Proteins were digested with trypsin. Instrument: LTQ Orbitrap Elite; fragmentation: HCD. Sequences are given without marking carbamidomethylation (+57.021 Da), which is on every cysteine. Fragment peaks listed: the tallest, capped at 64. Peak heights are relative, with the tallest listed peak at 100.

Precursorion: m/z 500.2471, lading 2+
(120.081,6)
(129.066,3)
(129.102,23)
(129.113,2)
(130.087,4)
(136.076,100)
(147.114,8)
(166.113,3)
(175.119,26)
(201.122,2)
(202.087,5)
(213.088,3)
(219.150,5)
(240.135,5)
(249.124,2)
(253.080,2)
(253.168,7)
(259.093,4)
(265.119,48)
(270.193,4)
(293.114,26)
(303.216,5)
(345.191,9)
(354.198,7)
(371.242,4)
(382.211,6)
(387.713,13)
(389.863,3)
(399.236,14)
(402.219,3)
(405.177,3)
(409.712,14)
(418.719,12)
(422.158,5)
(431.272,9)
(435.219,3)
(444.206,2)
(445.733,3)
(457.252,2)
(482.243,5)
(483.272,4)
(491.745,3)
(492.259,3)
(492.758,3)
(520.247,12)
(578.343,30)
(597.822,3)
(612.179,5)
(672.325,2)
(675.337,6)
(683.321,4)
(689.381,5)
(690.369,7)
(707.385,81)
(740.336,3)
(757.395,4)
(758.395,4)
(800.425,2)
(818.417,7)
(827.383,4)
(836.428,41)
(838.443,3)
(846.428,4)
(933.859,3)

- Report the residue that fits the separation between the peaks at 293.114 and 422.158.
  Gap of 129.044 observed, consistent with residue mass 129.043 for glutamate (E).

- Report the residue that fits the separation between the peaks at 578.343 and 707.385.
  The step is 129.042; glutamate (E) has residue mass 129.043 and matches it.

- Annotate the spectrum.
  175.119 y1, 303.216 y2, 431.272 y3, 578.343 y4, 707.385 y5, 354.198 y5²⁺, 836.428 y6, 418.719 y6²⁺, 293.114 b2, 422.158 b3, 689.381 y5-H2O, 690.369 y5-NH3, 345.191 y5-H2O²⁺, 818.417 y6-H2O, 409.712 y6-H2O²⁺, 265.119 a2, 491.745 precursor-NH3²⁺, 259.093 internal-EE, 405.177 internal-EFQ, 120.081 imm(F), 129.113 imm(R), 136.076 imm(Y)

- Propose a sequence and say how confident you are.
  1. YEEFQKR | 0.99

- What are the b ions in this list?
  b2 and b3.

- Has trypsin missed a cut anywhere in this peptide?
  Missed sites: 1, after K6.

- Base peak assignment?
  m/z 136.076 is labelled imm(Y), which refers to the immonium ion of tyrosine.

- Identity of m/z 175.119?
  The annotation at m/z 175.119 is y1, which stands for the last residue (R), charge 1+.